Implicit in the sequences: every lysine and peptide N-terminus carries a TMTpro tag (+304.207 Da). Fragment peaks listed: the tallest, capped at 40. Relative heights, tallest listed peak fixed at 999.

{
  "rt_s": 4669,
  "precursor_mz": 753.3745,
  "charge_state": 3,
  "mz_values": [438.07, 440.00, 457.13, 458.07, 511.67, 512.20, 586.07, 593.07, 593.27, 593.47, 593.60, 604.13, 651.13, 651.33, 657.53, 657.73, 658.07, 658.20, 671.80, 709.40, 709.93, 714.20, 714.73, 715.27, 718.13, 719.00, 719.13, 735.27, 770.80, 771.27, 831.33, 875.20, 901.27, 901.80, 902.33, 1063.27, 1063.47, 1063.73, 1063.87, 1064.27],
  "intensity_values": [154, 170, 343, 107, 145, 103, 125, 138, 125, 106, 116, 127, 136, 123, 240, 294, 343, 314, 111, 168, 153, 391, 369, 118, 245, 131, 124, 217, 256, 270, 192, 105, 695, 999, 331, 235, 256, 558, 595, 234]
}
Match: EQQNAFYEILNM(ox)PNLN, probability 0.90
Elemental formula: C93[13C]7H153N23[15N]2O32S
Calculated mass: 2257.1010 Da
Share of listed intensity explained: 39%
Cleavages seen: 7 of 15
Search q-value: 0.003
Source protein: Immunoglobulin G-binding protein A (spa, P38507)
Location: 161-176
Peptide ends: one end was not made by the enzyme
What each peak is: 457.13 -> y4; 604.13 -> y5; 718.13 -> y6; 831.33 -> y7; 875.20 -> b5; 658.07 -> b8^2; 714.20 -> b9^2; 771.27 -> b10^2; 901.80 -> b12^2; 1063.87 -> b15^2; 458.07 -> y4 isotope; 719.00 -> y6 isotope

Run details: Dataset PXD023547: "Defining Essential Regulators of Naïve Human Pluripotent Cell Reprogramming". Species: Homo sapiens. Sample conditions: material: pluripotent stem cell chromatin; extract: anti-PCGF3+5 chromatin immunoprecipitation (RIME). Protease: trypsin. Fragment spectra were generated by CID and measured on Orbitrap Fusion Lumos. Fragment masses are of low resolution, good to about 0.5 m/z.